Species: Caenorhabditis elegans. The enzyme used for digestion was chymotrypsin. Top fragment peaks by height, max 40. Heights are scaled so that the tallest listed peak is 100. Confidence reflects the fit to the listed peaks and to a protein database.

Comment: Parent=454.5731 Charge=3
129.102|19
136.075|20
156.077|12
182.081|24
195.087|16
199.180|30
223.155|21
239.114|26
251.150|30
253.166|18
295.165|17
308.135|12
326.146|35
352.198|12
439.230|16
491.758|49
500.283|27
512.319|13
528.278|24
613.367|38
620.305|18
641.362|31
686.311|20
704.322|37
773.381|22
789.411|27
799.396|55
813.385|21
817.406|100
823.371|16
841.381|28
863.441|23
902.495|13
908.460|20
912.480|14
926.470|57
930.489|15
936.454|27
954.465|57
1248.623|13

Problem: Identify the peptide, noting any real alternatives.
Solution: LLREETSTHLY
Estimated confidence: secure
Runners-up: nothing close

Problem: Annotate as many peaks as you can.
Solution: 136.08 is Y immonium, 182.08 is y1, 199.18 is a2, 295.17 is y2, 512.32 is b4, 613.37 is a5, 620.31 is y5, 641.36 is b5, 902.50 is a8, 912.48 is b8-H2O, 930.49 is b8, 1248.62 is y10

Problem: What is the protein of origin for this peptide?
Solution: WD_REPEATS_REGION domain-containing protein (CELE_Y111B2A.12, E0R7L2), residues 213 to 223.

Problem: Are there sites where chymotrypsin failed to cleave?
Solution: Missed sites: 3, after L1, L2 and L10.

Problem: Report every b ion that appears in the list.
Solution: b4, b5 and b8.